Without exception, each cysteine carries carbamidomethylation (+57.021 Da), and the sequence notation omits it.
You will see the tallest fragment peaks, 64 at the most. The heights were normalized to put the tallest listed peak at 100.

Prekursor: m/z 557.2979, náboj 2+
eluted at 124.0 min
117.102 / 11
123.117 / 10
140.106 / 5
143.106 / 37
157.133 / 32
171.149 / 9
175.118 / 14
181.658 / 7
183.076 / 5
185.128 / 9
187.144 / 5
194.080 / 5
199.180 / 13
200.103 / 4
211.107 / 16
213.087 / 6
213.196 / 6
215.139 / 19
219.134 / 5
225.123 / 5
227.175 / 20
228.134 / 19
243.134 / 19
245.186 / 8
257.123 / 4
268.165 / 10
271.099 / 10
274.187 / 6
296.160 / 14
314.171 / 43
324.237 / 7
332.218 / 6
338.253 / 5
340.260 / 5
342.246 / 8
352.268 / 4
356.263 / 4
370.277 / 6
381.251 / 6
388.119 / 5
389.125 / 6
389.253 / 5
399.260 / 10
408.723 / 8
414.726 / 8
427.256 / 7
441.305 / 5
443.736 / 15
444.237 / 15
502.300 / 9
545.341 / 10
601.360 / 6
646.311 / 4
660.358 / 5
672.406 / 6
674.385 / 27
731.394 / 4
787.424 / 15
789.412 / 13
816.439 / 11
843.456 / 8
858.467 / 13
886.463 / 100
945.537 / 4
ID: VQPDEGVTLR, confident, 99%
Mods: none; Theoretical neutral mass: 1112.5826 Da; Precursor error: -1.2 ppm; Protein match: Glucose-6-phosphate 1-dehydrogenase 2 (zwf2, P9WN73)
Peak labels:
117.102 / 11 <unknown>
123.117 / 10 <unknown>
140.106 / 5 <unknown>
143.106 / 37 <unknown>
157.133 / 32 <unknown>
171.149 / 9 <unknown>
175.118 / 14 <y1>
181.658 / 7 <unknown>
183.076 / 5 <unknown>
185.128 / 9 <unknown>
187.144 / 5 <unknown>
194.080 / 5 <unknown>
199.180 / 13 <unknown>
200.103 / 4 <unknown>
211.107 / 16 <b2-NH3>
213.087 / 6 <unknown>
213.196 / 6 <unknown>
215.139 / 19 <unknown>
219.134 / 5 <unknown>
225.123 / 5 <unknown>
227.175 / 20 <unknown>
228.134 / 19 <b2>
243.134 / 19 <unknown>
245.186 / 8 <unknown>
257.123 / 4 <unknown>
268.165 / 10 <unknown>
271.099 / 10 <unknown>
274.187 / 6 <unknown>
296.160 / 14 <unknown>
314.171 / 43 <unknown>
324.237 / 7 <unknown>
332.218 / 6 <unknown>
338.253 / 5 <unknown>
340.260 / 5 <unknown>
342.246 / 8 <unknown>
352.268 / 4 <unknown>
356.263 / 4 <unknown>
370.277 / 6 <unknown>
381.251 / 6 <unknown>
388.119 / 5 <unknown>
389.125 / 6 <unknown>
389.253 / 5 <y3>
399.260 / 10 <unknown>
408.723 / 8 <unknown>
414.726 / 8 <unknown>
427.256 / 7 <unknown>
441.305 / 5 <unknown>
443.736 / 15 <y8++>
444.237 / 15 <y8++ M+1>
502.300 / 9 <unknown>
545.341 / 10 <y5>
601.360 / 6 <unknown>
646.311 / 4 <unknown>
660.358 / 5 <unknown>
672.406 / 6 <unknown>
674.385 / 27 <y6>
731.394 / 4 <unknown>
787.424 / 15 <unknown>
789.412 / 13 <y7>
816.439 / 11 <unknown>
843.456 / 8 <unknown>
858.467 / 13 <unknown>
886.463 / 100 <y8>
945.537 / 4 <unknown>

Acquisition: Organism of origin: Mycobacterium tuberculosis H37Rv. enzyme=trypsin. Acquisition instrument: Orbitrap Eclipse.